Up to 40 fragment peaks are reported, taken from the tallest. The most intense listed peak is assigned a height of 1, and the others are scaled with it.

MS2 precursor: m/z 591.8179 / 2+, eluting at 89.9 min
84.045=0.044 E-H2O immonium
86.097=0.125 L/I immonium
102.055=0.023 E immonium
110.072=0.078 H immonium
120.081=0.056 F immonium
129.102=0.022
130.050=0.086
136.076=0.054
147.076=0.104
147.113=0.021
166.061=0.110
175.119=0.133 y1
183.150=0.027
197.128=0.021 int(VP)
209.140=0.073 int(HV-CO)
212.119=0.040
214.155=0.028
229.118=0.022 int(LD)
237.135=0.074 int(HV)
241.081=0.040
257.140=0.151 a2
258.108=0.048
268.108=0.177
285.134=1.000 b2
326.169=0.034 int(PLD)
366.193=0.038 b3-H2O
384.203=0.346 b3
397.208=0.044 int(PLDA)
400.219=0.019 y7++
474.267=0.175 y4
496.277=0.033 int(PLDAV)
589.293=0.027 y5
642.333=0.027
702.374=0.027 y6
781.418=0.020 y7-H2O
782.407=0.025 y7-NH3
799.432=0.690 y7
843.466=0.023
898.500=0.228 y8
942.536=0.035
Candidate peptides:
1) FHVPLDAVER (prob. 0.99)
Modifications: none
Calculated mass: 1181.6193 Da
Bonds covered: 6 of 9
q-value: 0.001
Protein match: Endonuclease G, mitochondrial (cps-6, Q95NM6)
Position in protein: 271-280
Measured neutral mass: 1181.621 Da
Residues whose order the peaks leave open: F1-H2, A7-E9

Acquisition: Species in the dataset: Caenorhabditis elegans and Homo sapiens. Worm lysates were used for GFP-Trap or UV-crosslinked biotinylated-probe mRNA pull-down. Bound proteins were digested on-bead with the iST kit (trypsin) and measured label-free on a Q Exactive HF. The protease used was trypsin. Fragmentation: HCD; instrument: Q Exactive HF.